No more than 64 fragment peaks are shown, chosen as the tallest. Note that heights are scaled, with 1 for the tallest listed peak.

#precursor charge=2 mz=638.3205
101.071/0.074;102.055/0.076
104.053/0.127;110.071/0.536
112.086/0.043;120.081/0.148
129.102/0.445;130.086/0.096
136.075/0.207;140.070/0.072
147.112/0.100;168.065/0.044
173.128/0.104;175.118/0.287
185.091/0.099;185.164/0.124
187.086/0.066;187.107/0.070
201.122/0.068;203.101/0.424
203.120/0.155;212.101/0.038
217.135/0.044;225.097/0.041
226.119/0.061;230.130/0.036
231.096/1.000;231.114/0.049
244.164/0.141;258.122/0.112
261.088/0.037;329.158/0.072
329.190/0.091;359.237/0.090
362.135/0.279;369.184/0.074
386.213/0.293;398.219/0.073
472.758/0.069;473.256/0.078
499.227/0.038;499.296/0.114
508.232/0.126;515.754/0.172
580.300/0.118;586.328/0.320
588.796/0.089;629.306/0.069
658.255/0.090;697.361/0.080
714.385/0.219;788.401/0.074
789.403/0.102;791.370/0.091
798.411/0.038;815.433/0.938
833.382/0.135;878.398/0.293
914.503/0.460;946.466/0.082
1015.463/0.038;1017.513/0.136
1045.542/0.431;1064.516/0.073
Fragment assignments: 175.12 is y1 +R; 329.19 is y3 +PG; 386.21 is y4 +G; 499.30 is y5 +L; 586.33 is y6 +S; 714.39 is y7 +Q; 815.43 is y8 +T; 914.50 is y9 +V; 1045.54 is y10 +M; 231.10 is b2 +TE; 362.14 is b3 +M; 369.18 is y4-NH3; 697.36 is y7-NH3; 798.41 is y8-NH3; 203.10 is a2; 173.13 is VT-CO internal; 201.12 is VT internal; 203.12 is MV-CO internal; 212.10 is GPG internal; 231.11 is MV internal; 261.09 is EM internal; 101.07 is Imm-Q; 102.06 is Imm-E; 104.05 is Imm-M; 112.09 is Imm-R-NH3
Rank 1: TEMVTQSLGPGR, confident, 99%
Chemical formula: C52H90N16O19S
Monoisotopic mass: 1274.6289 Da
Matched intensity: 56%
Cleavages seen: 9 of 11
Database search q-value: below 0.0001
Protein match: DNAJB11 (MEDL_48135, A0A8S3TPG5)
Measured neutral mass: 1274.626 Da
Order not shown by the fragments: T1-E2, P10-G11

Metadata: Derived from Mytilus edulis. Conditions of this sample: material: digestive gland mitochondria; extract: phosphoprotein enrichment; treatment: hypoxia-reoxygenation (10 min anoxia, 15 min reoxygenation). The sample was digested using trypsin. Mass spectrometer used: Q Exactive.